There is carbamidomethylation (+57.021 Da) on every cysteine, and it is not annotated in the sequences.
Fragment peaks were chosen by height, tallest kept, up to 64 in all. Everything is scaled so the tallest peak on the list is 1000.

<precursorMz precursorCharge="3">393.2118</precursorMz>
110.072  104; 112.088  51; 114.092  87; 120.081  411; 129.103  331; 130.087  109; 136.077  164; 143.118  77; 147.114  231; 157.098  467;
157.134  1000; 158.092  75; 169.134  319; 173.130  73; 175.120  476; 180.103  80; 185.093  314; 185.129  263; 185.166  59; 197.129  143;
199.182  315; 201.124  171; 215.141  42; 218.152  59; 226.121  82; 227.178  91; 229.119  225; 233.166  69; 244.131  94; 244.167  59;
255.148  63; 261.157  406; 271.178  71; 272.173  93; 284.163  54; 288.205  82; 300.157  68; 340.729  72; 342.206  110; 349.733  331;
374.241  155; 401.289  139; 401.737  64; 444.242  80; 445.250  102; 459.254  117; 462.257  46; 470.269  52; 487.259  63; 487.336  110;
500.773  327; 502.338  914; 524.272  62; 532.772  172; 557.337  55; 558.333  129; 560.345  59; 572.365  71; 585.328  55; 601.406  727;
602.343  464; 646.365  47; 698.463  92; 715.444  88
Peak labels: y1 +R 175.120, y2 +P 272.173, y5 +FNL 646.365, y6 2+ +R 401.737, y7 2+ +D 459.254, y8 2+ +M(ox) 532.772, y1-NH3 158.092, y2-NH3 255.148, y8-CH4SO 2+ 500.773, b2-CH4SO 197.129, imm R-NH3 112.088, imm F 120.081
Best match: IM(ox)DRFNLPR
Assignment confidence: 0.90
Modifications: oxidation on M2; Calculated mass: 1176.6074 Da; Precursor mass error: +5.3 ppm; Backbone bonds with an ion: 6 of 8; Protein: ATP-dependent RNA helicase DHX15 (DHX15, O43143); Taxon: Homo sapiens; Precursor neutral mass: 1176.614 Da; Residues the ladder does not order: F5-L7

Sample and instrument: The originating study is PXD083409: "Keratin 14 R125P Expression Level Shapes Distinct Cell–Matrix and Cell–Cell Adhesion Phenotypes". Origin (species): Homo sapiens. Conditions of this sample: material: integrin adhesion complexes from keratinocytes; time: 72 h culture; extract: DTBP-crosslinked integrin adhesion complex isolation, in-gel trypsin digestion. Protease: trypsin. Mass spectrometer used: Q Exactive HF.